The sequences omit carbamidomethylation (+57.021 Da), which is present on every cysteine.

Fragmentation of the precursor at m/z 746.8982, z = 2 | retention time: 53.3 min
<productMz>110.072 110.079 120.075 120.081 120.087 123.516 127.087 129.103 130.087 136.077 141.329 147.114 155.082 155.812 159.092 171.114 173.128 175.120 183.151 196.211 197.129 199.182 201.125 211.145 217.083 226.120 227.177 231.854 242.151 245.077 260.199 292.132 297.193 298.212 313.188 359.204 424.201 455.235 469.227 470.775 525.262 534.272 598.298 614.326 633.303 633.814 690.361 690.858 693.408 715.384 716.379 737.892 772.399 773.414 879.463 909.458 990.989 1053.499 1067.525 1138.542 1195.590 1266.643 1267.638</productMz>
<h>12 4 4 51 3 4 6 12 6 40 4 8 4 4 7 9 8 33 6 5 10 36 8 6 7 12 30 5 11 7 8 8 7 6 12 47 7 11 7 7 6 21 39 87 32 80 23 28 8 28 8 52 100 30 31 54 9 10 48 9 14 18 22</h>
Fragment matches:
110.072	H immonium
175.120	y1
199.182	a2
227.177	b2
242.151	LAG internal
298.212	b3
313.188	LAGA internal
359.204	y3
455.235	y9 2+
525.262	y11-H2O 2+
534.272	y11 2+
598.298	y13 2+
614.326	y6
633.814	y14 2+
690.361	y15 2+
690.858	y15 2+ iso1
715.384	y7
737.892	prec-H2O 2+
772.399	y8
879.463	b10
909.458	y9
1067.525	y11
1138.542	y12
1195.590	y13
1266.643	y14
1267.638	y14 iso1
Peptide: LLAGAGTHGTPSAPSR
How sure: 0.99
Could also be: nothing close
Mods: none
Chemical formula: C63H105N21O21
Calculated mass: 1491.7794 Da
Source protein: Pleckstrin homology domain-containing family G member 5 (PLEKHG5, O94827)
Taxon: Homo sapiens
Observed mass: 1491.782 Da
Stretches of unproven order: G6-T7, P11-A13, P14-S15

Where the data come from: Taxonomy: Homo sapiens. Fragmentation: HCD.